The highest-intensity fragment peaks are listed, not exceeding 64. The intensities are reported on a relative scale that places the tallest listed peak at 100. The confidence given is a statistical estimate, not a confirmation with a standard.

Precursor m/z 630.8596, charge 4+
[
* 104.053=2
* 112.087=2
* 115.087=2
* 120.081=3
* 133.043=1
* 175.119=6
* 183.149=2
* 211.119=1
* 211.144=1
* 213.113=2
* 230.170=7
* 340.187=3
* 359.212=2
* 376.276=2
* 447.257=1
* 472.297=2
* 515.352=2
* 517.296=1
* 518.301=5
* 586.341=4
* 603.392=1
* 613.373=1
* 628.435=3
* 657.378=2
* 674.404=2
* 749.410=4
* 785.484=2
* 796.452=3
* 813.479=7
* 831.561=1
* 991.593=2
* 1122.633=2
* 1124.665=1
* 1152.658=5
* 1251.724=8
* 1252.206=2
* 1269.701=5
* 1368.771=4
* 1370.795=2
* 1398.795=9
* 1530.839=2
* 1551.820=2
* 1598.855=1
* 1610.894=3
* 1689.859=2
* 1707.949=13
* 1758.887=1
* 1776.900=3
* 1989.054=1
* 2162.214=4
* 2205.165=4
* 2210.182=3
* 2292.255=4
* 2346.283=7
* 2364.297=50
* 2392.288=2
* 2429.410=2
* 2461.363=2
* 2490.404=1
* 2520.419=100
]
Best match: (tmt)-ELNARPLEVFMC(cam)SVLK(tmt)R
Certainty: 99%
Chemical formula: C106[13C]8H192N28[15N]2O29S2
Calculated monoisotopic mass: 2519.4122 Da
Backbone bonds with an ion: 15 of 16
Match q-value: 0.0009
Taxon: Homo sapiens
Measured neutral mass: 2519.409 Da
Order not shown by the fragments: V14-L15
Ions assigned:
175.12  y1
831.56  y5
991.59  y6
1122.63  y7
1269.70  y8
1368.77  y9
749.41  y10 2+
1610.89  y11
1707.95  y12
2162.21  y16
359.21  b1
472.30  b2
586.34  b3
657.38  b4
813.48  b5
1152.66  b8
1251.72  b9
1398.80  b10
1689.86  b12
1776.90  b13
1989.05  b15
515.35  y2-NH3
628.44  y3-NH3
796.45  b5-NH3
447.26  b6-NH3 2+
1758.89  b13-H2O
785.48  a5
1124.67  a8
1370.80  a10
2520.42  precursor
340.19  PLE internal
104.05  immonium M
112.09  immonium R-NH3
120.08  immonium F
133.04  immonium C(cam)
230.17  whole tag

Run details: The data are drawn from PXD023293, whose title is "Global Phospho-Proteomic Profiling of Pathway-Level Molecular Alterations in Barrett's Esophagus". The sample analysed here came from Homo sapiens. Digestion enzyme: trypsin. Analysis was carried out on Q Exactive HF-X. These are deconvoluted peaks, so an ion of higher charge, the precursor included, can appear at its 1+ m/z.